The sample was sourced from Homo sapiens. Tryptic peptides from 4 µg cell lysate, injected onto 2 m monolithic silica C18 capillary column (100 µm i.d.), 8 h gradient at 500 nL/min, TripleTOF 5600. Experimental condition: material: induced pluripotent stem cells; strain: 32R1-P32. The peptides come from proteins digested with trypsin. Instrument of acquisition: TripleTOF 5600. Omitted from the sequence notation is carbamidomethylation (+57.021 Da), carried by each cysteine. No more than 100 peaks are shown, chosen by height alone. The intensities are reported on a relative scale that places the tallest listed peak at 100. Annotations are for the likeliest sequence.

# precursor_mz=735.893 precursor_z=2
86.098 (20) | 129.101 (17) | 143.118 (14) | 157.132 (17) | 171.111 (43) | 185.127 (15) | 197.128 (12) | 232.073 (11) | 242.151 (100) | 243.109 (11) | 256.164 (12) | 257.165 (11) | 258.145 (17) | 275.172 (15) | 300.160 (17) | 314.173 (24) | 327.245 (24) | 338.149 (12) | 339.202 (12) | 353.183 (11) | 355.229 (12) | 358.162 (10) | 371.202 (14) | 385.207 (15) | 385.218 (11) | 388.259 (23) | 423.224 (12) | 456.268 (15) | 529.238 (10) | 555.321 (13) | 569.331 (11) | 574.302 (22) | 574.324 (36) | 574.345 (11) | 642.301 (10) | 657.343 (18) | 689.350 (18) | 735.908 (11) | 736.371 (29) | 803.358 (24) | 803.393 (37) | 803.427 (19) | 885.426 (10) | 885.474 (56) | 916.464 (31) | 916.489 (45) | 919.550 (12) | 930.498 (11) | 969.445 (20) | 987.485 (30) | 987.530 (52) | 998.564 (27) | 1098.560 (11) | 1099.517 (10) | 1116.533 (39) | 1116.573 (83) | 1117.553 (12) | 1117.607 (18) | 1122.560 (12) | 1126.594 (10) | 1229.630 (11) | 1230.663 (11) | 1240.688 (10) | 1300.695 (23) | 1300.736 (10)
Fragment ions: 242.151 [b3+], 1116.573 [y10+], 987.530 [y9+], 171.111 [b2+], 803.393 [y7+], 574.324 [y5+], 916.464 [y8+], 314.173 [internal-AIE], 1300.695 [y12+], 388.259 [y3+], 86.098 [imm(L/I)], 689.350 [y6+], 129.101 [y1-H2O+], 258.145 [y2-NH3+], 185.127 [internal-AI], 275.172 [y2+], 143.118 [a2+], 555.321 [b6+], 355.229 [b4+], 1098.560 [y10-H2O+], 1229.630 [y11+], 1099.517 [y10-NH3+]
Peptide call: VAAIEALNDGELQK
Chance of being right: 99%
Chemical formula: C63H107N17O23
Theoretical neutral mass: 1469.7726 Da
Share of listed intensity explained: 46%
Bonds covered: 10 of 13
Observed mass: 1469.771 Da